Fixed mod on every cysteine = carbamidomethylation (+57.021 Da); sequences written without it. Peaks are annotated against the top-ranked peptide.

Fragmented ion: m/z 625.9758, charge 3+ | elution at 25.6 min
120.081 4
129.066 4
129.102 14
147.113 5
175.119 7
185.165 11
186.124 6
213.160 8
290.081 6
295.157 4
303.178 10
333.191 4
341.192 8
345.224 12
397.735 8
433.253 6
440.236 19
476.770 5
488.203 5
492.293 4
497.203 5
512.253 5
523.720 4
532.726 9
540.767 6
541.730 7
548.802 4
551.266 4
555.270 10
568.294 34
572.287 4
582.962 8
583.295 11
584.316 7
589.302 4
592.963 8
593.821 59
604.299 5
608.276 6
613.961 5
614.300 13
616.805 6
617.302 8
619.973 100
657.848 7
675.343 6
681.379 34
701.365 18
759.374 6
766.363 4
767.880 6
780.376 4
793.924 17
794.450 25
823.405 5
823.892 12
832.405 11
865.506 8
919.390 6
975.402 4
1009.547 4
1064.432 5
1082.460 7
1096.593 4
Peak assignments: y1 +R (175.119), y2 +Q (303.178), y3 +H (440.236), y4 +Q (568.294), y5 +L (681.379), y5++ (341.192), y6++ +L (397.735), y7 +A (865.506), y7++ (433.253), y8++ +S (476.770), y9 +G (1009.547), y10 +S (1096.593), y10++ (548.802), y11++ +A (584.316), y12++ +F (657.848), y13++ +S (701.365), y15++ +GK (793.924), y16+++ +C (582.962), b2 +EC (290.081), b11 (1082.460), b11++ (541.730), y4-NH3 (551.266), b10-H2O++ (497.203), b11-H2O++ (532.726), precursor-H2O+++ (619.973), int(GK) (186.124), int(LLQH) (492.293), imm F (120.081), y16+++ isotope (583.295)
Top candidate: ECGKSFASGSALLQHQR (secure, 99%)
PTMs: only the fixed ones
Molecular formula: C78H126N26O26S
Calculated mass: 1874.9057 Da
Cleavages seen: 15 of 16
Precursor neutral mass: 1874.906 Da

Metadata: Recorded for this sample: run type: standard. Fragmentation mode: HCD. Origin: chemical peptide synthesis.